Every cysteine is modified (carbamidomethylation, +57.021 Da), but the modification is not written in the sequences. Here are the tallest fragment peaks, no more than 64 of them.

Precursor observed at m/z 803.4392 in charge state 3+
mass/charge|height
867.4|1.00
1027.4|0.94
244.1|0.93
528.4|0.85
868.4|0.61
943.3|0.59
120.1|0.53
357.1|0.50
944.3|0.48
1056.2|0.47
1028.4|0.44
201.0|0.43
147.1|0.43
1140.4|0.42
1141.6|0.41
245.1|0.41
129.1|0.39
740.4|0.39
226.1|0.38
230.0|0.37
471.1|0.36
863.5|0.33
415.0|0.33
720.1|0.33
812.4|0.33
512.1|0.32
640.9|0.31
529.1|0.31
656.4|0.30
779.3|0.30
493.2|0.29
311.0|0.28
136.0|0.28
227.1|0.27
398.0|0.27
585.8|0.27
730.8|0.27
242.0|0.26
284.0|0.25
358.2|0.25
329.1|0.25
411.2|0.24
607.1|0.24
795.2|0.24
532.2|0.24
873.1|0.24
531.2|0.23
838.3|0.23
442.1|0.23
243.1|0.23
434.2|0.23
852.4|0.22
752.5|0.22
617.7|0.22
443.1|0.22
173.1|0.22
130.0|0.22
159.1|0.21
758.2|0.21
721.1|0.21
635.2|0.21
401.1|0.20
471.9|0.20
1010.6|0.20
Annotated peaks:
147.1  y1 +K
244.1  y2 +P
656.4  y6
867.4  y8 +PN
434.2  y8++
1027.4  y9 +C
242.0  b2 +QI
529.1  b5 +DAT
812.4  b8 +PAD
943.3  b9 +M
1056.2  b10 +L
585.8  b11++ +L
635.2  b12++ +V
226.1  y2-H2O
795.2  b8-NH3
357.1  y3 or b3
1140.4  y10 or y21++
868.4  y8 isotope
1028.4  y9 isotope
Assignment: QIDATPADMLLVICPNVSILPK (99%)
Modified residues: only the fixed ones
Molecular formula: C107H182N26O32S2
Precursor mass error: +4.3 ppm
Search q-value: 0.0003
Species: Drosophila melanogaster
Measured neutral mass: 2407.296 Da

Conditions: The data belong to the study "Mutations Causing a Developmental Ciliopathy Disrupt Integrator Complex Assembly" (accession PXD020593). The study's record names Drosophila melanogaster and Homo sapiens. Sample conditions: strain: S2. The proteins were cleaved with trypsin. Instrument of acquisition: Orbitrap Fusion. Expect fragment mass errors of up to 0.5 m/z.